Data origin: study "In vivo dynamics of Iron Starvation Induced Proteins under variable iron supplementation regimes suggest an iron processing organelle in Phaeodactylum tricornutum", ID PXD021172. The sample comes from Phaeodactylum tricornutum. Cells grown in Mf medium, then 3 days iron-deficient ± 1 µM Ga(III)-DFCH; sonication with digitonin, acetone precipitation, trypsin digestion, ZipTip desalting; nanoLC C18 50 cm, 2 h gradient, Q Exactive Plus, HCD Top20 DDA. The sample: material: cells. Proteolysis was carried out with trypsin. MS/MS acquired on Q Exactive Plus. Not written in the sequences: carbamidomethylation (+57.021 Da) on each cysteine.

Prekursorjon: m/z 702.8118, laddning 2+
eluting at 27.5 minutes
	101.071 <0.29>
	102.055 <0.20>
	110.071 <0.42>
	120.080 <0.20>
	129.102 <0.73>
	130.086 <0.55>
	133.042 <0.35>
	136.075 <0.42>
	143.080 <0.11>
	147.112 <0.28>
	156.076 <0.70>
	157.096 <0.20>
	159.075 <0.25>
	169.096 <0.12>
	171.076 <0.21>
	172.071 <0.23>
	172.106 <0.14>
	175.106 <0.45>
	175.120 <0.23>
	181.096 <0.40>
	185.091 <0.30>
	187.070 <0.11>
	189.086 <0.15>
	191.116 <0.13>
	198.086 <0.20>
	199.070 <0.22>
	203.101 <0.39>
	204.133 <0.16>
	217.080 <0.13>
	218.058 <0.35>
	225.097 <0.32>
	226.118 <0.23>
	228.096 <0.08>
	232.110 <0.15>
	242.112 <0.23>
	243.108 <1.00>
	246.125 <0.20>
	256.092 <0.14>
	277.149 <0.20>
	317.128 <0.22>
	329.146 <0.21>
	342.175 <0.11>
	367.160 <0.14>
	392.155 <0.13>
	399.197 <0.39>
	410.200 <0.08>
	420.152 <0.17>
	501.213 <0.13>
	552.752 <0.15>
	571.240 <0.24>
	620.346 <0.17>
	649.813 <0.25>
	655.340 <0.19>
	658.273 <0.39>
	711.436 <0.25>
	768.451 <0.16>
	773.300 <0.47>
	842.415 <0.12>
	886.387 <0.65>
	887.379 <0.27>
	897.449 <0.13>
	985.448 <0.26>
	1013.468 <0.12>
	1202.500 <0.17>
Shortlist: {"TTGCVLDSGDGVSH": 0.90}
Elemental formula: C55H89N17O24S; Calculated monoisotopic mass: 1403.5987 Da; Precursor error: +7.4 ppm; Share of listed intensity explained: 55%; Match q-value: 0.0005; Order not fixed by the main ion series: G3-C4, G9-D10
Interpreted peaks:
	101.071 <0.29> none
	102.055 <0.20> none
	110.071 <0.42> Imm-H
	120.080 <0.20> none
	129.102 <0.73> internal-GV-CO
	130.086 <0.55> none
	133.042 <0.35> Imm-C(cam)
	136.075 <0.42> none
	143.080 <0.11> none
	147.112 <0.28> none
	156.076 <0.70> y1
	157.096 <0.20> internal-GV
	159.075 <0.25> internal-TG
	169.096 <0.12> none
	171.076 <0.21> none
	172.071 <0.23> none
	172.106 <0.14> none
	175.106 <0.45> a2
	175.120 <0.23> none
	181.096 <0.40> none
	185.091 <0.30> b2-H2O
	187.070 <0.11> none
	189.086 <0.15> none
	191.116 <0.13> none
	198.086 <0.20> none
	199.070 <0.22> none
	203.101 <0.39> b2
	204.133 <0.16> none
	217.080 <0.13> none
	218.058 <0.35> internal-GC
	225.097 <0.32> y2-H2O
	226.118 <0.23> none
	228.096 <0.08> none
	232.110 <0.15> none
	242.112 <0.23> b3-H2O
	243.108 <1.00> y2
	246.125 <0.20> none
	256.092 <0.14> none
	277.149 <0.20> none
	317.128 <0.22> internal-GCV
	329.146 <0.21> internal-GDGV
	342.175 <0.11> y3
	367.160 <0.14> none
	392.155 <0.13> a4
	399.197 <0.39> y4
	410.200 <0.08> none
	420.152 <0.17> b4
	501.213 <0.13> b5-H2O
	552.752 <0.15> none
	571.240 <0.24> y6
	620.346 <0.17> none
	649.813 <0.25> none
	655.340 <0.19> none
	658.273 <0.39> y7
	711.436 <0.25> none
	768.451 <0.16> none
	773.300 <0.47> y8
	842.415 <0.12> none
	886.387 <0.65> y9
	887.379 <0.27> none
	897.449 <0.13> none
	985.448 <0.26> y10
	1013.468 <0.12> none
	1202.500 <0.17> y12